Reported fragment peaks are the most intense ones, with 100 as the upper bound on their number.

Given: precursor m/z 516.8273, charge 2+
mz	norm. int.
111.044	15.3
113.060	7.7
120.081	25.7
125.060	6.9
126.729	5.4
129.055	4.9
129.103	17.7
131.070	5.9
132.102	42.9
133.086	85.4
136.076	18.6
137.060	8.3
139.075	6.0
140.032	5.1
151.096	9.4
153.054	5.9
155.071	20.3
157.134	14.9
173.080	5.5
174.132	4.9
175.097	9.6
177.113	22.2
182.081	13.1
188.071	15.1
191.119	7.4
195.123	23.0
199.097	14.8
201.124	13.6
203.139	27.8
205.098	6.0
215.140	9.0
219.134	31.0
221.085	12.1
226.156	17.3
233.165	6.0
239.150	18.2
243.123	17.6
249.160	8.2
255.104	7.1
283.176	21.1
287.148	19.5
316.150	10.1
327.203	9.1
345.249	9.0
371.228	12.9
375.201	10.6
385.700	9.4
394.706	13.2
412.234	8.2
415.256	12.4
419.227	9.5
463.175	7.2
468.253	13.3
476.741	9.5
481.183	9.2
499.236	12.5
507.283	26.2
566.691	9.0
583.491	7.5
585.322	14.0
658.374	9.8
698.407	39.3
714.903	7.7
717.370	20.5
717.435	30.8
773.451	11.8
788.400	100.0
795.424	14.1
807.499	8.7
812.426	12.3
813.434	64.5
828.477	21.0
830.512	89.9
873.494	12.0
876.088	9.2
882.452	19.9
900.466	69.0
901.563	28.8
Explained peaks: 132.102 y1 +L, 203.139 y2 +A, 807.499 y8, 226.156 b2 +KP, 717.435 b7, 830.512 b8 +L, 901.563 b9 +A
Peptide candidates:
1. KPPPSPLLAL | firm, 99%
Modified residues: none
Elemental formula: C50H85N11O12
Theoretical neutral mass: 1031.6379 Da
Precursor mass error: +2.1 ppm
Intensity explained: 17%
Backbone bonds with an ion: 4 of 9
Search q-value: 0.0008
Protein match: SET domain-containing protein 4 (SETD4, Q9NVD3)
Residues: 101-110
Precursor neutral mass: 1031.640 Da

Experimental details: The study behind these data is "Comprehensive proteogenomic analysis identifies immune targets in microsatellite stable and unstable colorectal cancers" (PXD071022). The biological material was derived from Homo sapiens. HLA class I immunopeptidomics of primary colorectal tumours was combined with matched RNA-seq. The aim was to find tumour-associated and aberrantly expressed tumour-specific antigens, and to test whether microsatellite-stable tumours are antigen poor compared with microsatellite-unstable ones. Each tumour gave one immunoprecipitation, injected twice. Recorded for this sample: material: primary tumor tissue (colon); clinical group: mucinous adenocarcinoma; extract: HLA class I peptides (W6/32 immunoprecipitation). No digest: the peptides were measured without adding a protease. The mass spectrometer was Orbitrap Ascend.